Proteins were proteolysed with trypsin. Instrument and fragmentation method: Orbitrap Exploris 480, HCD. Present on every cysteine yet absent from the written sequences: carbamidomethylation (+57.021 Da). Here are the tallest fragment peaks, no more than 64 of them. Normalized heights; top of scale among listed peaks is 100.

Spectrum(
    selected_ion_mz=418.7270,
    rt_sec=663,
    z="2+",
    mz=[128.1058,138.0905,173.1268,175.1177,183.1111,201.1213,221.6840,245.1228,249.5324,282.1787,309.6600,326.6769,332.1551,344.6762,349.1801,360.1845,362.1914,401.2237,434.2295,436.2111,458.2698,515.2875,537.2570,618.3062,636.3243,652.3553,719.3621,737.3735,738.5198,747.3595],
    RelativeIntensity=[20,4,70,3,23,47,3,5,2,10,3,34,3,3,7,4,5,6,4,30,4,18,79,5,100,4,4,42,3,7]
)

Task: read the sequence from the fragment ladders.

Precursor record: m/z 418.7270 | charge 2+ | neutral mass 835.439 Da.

y-ion ladder, read starting at the C-terminus, from H2O plus a proton (19.018):
y1 175.1177: +156.0999 = R
y3 349.1801: +174.0624 = tentatively S + S
y4 436.2111: +87.0310 = S
y5 537.2570: +101.0459 = T
y6 636.3243: +99.0673 = V
y7 737.3735: +101.0492 = T
Interval from the last y ion to the full peptide (MH+): 99.07 = V

Reading, N- to C-terminus: VTVTS(174.0624 Da)R (unresolved stretches are given as masses).

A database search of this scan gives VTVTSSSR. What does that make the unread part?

174.0624 = SS (calculated 174.064)
Total: 835.440 Da calculated, 835.439 Da from the precursor.

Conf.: 0.99
Peaks accounted for: a2 (173.13), y1 (175.12), b2-H2O (183.11), b2 (201.12), y2-NH3 (245.12), b3-H2O (282.18), y6-H2O^2 (309.66), y3-NH3 (332.16), y3 (349.18), y7-H2O^2 (360.18), y4 (436.21), y5 (537.26), y6 (636.32), y7-H2O (719.36), y7 (737.37)